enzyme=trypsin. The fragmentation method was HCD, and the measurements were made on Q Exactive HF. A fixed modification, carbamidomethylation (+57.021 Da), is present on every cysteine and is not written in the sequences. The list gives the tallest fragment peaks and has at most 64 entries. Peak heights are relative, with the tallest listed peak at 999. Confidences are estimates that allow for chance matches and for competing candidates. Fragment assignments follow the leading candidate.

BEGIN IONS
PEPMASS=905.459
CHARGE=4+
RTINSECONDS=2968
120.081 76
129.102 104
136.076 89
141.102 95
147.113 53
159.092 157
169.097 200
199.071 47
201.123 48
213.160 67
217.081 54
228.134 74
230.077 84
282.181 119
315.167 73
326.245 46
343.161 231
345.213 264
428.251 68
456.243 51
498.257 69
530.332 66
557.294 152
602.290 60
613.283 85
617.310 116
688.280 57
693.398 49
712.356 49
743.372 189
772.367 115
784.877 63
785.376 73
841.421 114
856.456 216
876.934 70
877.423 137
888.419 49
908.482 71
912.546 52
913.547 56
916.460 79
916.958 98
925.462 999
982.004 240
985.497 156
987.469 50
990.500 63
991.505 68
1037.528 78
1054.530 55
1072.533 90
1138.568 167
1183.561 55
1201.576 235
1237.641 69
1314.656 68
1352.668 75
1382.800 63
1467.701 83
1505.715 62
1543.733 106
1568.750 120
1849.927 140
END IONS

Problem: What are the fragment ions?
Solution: y1 +K at 147.113; y3 +PT at 345.213; y5 +GK at 530.332; y6 +Y at 693.398; y8 +NT at 908.482; y9 +E at 1037.528; y10 +T at 1138.568; y11 +V at 1237.641; y12 +D at 1352.668; y13 +D at 1467.701; y14 +T at 1568.750; y14^2 at 784.877; y15^2 +L at 841.421; y16^2 +A at 876.934; y17 +P at 1849.927; y17^2 at 925.462; y17^3 at 617.310; y18^2 +I at 982.004; b4 at 428.251; b5 +E at 557.294; b6 +W at 743.372; b7 +I at 856.456; b8 +E at 985.497; b9 +S at 1072.533; b10 +E at 1201.576; b11 +L at 1314.656; b13 +ND at 1543.733; b13^2 at 772.367; y1-H2O at 129.102; y17-H2O^2 at 916.460; y17-NH3^2 at 916.958; b9-H2O at 1054.530; b10-H2O at 1183.561; int(PA-CO) at 141.102; int(PA) at 169.097; int(ES-H2O) at 199.071; int(VT) at 201.123; int(ES) at 217.081; int(LN) at 228.134; int(ND) at 230.077; int(IPA) at 282.181; int(LND) at 343.161; int(LNDI) at 456.243; int(PALTD) at 498.257; int(PALTDD) at 613.283; immonium Y at 136.076; immonium W at 159.092; y14^2 13C at 785.376

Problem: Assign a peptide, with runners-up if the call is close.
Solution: KEVAEWIESELNDIIPALTDDVTENTYGKPTK
Match probability: 0.99
Other candidates: none found

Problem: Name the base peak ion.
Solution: At m/z 925.462: y17^2, corresponding to the last 17 residues (PALTDDVTENTYGKPTK), charge 2+.

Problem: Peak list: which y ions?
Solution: y1, y3, y5, y6, y8, y9, y10, y11, y12, y13, y14, y15, y16, y17 and y18.

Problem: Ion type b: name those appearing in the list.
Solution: b4, b5, b6, b7, b8, b9, b10, b11 and b13.

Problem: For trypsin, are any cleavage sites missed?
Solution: The count is 1, after K1.